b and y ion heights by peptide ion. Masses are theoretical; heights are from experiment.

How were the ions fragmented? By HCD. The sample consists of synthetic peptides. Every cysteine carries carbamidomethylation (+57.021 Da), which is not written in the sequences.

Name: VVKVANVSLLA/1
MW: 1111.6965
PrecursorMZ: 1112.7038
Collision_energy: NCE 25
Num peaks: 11
327.239 3 b3
426.307 8 b4
497.345 11 b5
611.388 15 b6
616.366 3 y6
710.456 59 b7
786.472 4 y8
797.488 17 b8
910.572 57 b9
914.567 10 y9
1023.656 100 b10

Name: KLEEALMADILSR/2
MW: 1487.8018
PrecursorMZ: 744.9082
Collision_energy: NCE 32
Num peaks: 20
175.119 18 y1
242.186 16 b2
262.151 8 y2
371.229 16 b3
375.235 6 y3
488.319 46 y4
500.271 12 b4
571.309 14 b5
603.346 16 y5
674.383 38 y6
684.393 18 b6
805.424 74 y7
815.433 10 b7
918.508 66 y8
989.545 58 y9
1001.497 10 b9
1114.581 4 b10
1118.587 54 y10
1247.630 100 y11
1360.714 52 y12

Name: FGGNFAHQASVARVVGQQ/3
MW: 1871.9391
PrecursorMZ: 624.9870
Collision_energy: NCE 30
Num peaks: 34
147.076 62 y1
205.097 26 b2
262.119 6 b3
275.135 2 y2
332.156 7 y3
376.162 6 b4
430.196 5 b8++
431.225 2 y4
465.714 3 b9++
509.230 2 b10++
523.230 3 b5
594.267 2 b6
640.347 9 y12++
672.334 19 b13++
675.865 5 y13++
686.394 5 y6
721.868 17 b14++
731.326 7 b7
749.400 5 y14++
757.432 19 y7
771.402 32 b15++
799.913 25 b16++
806.421 4 y15++
834.932 25 y16++
856.500 7 y8
859.385 4 b8
863.443 55 y17++
863.942 100 b17++
930.422 3 b9
943.532 12 y9
1014.569 12 y10
1017.454 3 b10
1142.628 6 y11
1279.687 2 y12

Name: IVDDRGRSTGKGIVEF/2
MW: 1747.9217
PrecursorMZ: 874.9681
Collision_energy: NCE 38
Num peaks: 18
166.086 12 y1
213.160 20 b2
295.129 7 y2
328.187 3 b3
450.238 3 b8++
593.320 20 b11++
599.315 28 b5
621.831 33 b12++
653.865 69 y12++
678.373 24 b13++
692.398 4 y6
711.378 100 y13++
727.907 19 b14++
768.892 9 y14++
792.429 44 b15++
818.426 9 y15++
1057.538 23 b10
1150.621 17 y11